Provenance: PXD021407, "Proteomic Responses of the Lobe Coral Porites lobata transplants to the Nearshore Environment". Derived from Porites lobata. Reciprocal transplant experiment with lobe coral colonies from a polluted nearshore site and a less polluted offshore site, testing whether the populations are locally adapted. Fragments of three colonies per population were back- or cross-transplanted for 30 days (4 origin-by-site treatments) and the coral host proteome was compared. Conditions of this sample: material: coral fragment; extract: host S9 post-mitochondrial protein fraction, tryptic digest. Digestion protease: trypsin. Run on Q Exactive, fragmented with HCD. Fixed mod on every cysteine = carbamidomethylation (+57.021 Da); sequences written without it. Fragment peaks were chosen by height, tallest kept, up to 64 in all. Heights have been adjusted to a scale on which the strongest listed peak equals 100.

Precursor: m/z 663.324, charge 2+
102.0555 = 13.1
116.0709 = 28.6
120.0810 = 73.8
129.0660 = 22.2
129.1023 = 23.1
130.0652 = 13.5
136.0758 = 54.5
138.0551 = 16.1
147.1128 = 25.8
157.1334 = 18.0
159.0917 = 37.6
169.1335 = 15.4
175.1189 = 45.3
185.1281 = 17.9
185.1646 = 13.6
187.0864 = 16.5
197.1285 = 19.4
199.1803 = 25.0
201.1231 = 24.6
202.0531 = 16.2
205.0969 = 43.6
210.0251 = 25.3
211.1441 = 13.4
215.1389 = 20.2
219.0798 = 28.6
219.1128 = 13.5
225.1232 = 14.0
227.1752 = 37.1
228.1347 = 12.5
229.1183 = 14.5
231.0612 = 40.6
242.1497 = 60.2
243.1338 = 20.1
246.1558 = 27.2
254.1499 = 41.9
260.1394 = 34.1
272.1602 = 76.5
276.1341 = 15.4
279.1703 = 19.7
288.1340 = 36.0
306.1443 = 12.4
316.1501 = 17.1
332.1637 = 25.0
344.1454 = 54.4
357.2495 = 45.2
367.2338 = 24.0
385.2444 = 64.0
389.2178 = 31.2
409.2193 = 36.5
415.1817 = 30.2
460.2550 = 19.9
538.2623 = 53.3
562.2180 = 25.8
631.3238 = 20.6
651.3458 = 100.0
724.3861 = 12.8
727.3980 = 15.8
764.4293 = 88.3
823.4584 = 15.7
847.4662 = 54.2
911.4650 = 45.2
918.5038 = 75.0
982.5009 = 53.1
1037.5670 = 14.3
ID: DDIAM[+15.9949]ILEYAR [confident, 99%]
Modified residues: oxidation on M5
Chemical formula: C57H92N14O20S
Calculated mass: 1324.6333 Da
Intensity explained: 43%
Bonds covered: 9 of 10
Peak labels:
102.0555 immonium E
136.0758 immonium Y
175.1189 y1
231.0612 b2
246.1558 y2
316.1501 a3
332.1637 int IAM[+15.9949]
344.1454 b3
409.2193 y3
415.1817 b4
538.2623 y4
562.2180 b5
631.3238 precursor-64^2+
651.3458 y5
724.3861 b7-64
764.4293 y6
847.4662 y7-64
911.4650 y7
918.5038 y8-64
982.5009 y8